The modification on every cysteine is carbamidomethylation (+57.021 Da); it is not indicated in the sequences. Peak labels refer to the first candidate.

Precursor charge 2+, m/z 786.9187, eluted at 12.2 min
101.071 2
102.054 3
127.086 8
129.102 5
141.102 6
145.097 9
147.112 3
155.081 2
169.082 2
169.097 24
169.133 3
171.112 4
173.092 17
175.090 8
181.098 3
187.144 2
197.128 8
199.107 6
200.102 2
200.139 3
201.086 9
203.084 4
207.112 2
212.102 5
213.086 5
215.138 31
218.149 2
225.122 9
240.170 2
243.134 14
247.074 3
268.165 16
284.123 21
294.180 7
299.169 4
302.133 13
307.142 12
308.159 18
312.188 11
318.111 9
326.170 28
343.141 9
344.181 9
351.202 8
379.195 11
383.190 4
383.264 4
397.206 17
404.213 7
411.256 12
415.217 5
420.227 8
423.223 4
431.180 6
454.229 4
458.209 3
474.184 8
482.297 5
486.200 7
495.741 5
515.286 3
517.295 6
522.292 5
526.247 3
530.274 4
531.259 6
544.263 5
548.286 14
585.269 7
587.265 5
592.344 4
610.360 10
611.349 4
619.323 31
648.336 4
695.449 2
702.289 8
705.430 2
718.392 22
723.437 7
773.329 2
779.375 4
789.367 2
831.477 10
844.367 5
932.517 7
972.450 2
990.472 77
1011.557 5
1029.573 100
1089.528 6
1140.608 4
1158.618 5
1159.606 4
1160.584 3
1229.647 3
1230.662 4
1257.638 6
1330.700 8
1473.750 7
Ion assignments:
* 1029.57 = y9
* 215.14 = a2
* 619.32 = y5
* 326.17 = b3-H2O
* 718.39 = y6
* 284.12 = internal TAE-H2O
* 173.09 = internal TA
* 397.21 = b4-H2O
* 243.13 = b2
* 548.29 = y4
* 302.13 = internal TAE
* 307.14 = y2
* 312.19 = internal PTI
* 831.48 = y7
* 201.09 = internal AE
* 344.18 = b3
* 145.10 = internal TA-CO
* 225.12 = b2-H2O
* 420.23 = y3
* 1330.70 = y12
* 294.18 = internal PTI-H2O
* 932.52 = y8
* 531.26 = y4-NH3
* 199.11 = internal PT
* 482.30 = internal PTIVA
* 415.22 = b4
* 129.10 = y1-H2O
* 1158.62 = y10
* 1011.56 = y9-H2O
* 544.26 = b5
* 1140.61 = y10-H2O
* 299.17 = internal VAQ
* 171.11 = internal VA
* 530.27 = y4-H2O
* 102.05 = a1
* 1229.65 = y11
* 526.25 = b5-H2O
* 147.11 = y1
* 181.10 = internal PT-H2O
* 515.29 = y9²⁺
* 155.08 = internal TA-H2O
* 200.10 = internal AQ
* 101.07 = imm Q
Potential peptides:
1. ELTAEPTIVAQLCK, confident
Formula: C68H117N17O23S
Monoisotopic mass: 1571.8229 Da
Precursor error: -0.0 ppm
Explained intensity: 55%
Cleavages seen: 12 of 13
Observed mass: 1571.823 Da
Order not shown by the fragments: E1-L2

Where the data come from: Protein cleavage by trypsin. The instrument was Orbitrap Fusion Lumos.